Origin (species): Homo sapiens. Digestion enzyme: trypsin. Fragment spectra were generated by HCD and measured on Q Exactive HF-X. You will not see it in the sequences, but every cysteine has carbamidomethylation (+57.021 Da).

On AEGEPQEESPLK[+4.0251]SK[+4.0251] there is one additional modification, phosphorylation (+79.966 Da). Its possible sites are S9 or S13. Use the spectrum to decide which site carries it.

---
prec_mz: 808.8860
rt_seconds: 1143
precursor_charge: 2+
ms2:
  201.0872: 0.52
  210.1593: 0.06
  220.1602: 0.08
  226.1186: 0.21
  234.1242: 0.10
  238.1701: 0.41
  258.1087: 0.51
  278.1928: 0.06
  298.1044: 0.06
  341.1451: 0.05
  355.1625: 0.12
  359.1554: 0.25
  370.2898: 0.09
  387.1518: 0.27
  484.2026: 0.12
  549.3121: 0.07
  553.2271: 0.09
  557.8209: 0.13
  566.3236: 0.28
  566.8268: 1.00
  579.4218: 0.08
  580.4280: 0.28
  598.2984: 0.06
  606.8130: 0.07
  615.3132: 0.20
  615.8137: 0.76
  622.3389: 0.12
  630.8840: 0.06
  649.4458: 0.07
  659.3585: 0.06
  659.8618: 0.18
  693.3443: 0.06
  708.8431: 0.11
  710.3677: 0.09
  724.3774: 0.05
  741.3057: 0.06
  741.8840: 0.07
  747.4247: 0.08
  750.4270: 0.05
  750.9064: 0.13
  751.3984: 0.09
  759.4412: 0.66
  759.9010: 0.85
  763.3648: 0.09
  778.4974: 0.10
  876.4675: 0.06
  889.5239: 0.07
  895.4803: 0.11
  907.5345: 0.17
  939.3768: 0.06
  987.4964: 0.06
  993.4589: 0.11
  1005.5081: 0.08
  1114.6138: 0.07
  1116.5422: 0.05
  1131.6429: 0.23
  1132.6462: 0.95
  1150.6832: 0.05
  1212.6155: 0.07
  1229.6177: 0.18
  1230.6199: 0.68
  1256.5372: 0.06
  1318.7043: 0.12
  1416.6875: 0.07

y2 at 238.1701, y3 at 370.2898 and y5 at 580.4280 can be explained by S9 but not by S13. AEGEPQEES[+79.9663]PLK[+4.0251]SK[+4.0251], with S9 as the site.

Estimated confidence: 99%
Ions assigned: 566.8268 y10-H3PO4²⁺ | 1132.6462 y10-H3PO4 | 759.9010 precursor-H3PO4²⁺ | 615.8137 y10²⁺ | 1230.6199 y10 | 201.0872 b2 | 258.1087 b3 | 238.1701 y2 | 580.4280 y5 | 387.1518 b4 | 359.1554 a4 | 226.1186 int(PQ) | 659.8618 y12-H3PO4²⁺ | 907.5345 y8-H3PO4 | 355.1625 int(EPQ) | 484.2026 b5 | 1318.7043 y12-H3PO4 | 708.8431 y12²⁺ | 778.4974 y7-H3PO4 | 370.2898 y3 | 220.1602 y2-H2O | 1005.5081 y8 | 747.4247 y6 | 1416.6875 y12 | 649.4458 y6-H3PO4 | 606.8130 y10-H2O²⁺ | 1212.6155 y10-H2O | 987.4964 y8-H2O | 939.3768 b9-H3PO4 | 741.3057 b7 | 876.4675 y7 | 1116.5422 y9-NH3 | 724.3774 y13-H3PO4²⁺